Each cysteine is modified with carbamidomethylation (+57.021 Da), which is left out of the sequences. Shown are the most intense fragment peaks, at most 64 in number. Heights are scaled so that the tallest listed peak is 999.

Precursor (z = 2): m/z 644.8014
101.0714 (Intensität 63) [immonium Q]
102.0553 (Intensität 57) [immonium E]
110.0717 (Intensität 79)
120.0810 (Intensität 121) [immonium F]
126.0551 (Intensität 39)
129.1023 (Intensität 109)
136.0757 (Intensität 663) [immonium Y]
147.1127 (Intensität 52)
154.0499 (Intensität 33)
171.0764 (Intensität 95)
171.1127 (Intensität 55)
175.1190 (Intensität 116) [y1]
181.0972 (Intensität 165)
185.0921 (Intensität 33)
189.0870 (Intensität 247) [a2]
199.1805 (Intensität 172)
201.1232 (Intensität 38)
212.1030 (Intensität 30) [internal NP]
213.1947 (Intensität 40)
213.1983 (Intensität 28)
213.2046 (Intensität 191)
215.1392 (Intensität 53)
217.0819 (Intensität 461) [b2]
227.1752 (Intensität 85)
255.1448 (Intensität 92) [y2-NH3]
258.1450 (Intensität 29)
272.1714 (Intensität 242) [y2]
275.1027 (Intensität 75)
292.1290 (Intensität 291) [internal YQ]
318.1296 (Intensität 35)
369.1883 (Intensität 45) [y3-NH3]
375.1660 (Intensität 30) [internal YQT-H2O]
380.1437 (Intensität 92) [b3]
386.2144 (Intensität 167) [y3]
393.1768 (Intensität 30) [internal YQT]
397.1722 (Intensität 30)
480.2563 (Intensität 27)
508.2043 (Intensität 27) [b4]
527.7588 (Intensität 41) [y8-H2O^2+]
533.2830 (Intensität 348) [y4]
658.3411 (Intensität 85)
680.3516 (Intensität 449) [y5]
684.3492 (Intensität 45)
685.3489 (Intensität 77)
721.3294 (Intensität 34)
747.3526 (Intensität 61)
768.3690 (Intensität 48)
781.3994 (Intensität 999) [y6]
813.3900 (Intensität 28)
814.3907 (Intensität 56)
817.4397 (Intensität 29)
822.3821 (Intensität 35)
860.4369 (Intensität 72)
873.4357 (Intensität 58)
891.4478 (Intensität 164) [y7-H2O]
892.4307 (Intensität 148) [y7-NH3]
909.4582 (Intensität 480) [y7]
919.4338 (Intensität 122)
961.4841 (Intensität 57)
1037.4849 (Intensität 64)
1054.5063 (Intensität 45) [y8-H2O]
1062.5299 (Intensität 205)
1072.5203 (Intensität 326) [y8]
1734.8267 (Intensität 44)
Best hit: SEYQTFFNPR
Posterior probability: 0.99
Mods: none | Chemical formula: C59H81N15O18 | Explained intensity: 69% | Bond coverage: 8 of 9 | Source protein: Prothrombin (F2, P00734) | Residues: 318-327 | Species: Homo sapiens

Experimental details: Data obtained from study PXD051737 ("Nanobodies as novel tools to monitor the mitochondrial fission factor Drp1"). The sample was taken from Homo sapiens. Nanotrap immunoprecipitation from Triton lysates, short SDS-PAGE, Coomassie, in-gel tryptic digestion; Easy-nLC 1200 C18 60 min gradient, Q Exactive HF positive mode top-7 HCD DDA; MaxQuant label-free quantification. The sample: strain: HEK293; material: cell lysate pull-down (bound fraction); extract: nanotrap immunoprecipitation. Proteins were proteolysed with trypsin. Measurements were performed with Q Exactive HF as the instrument. Fragment peaks have been charge-reduced to 1+ wherever their charge could be determined.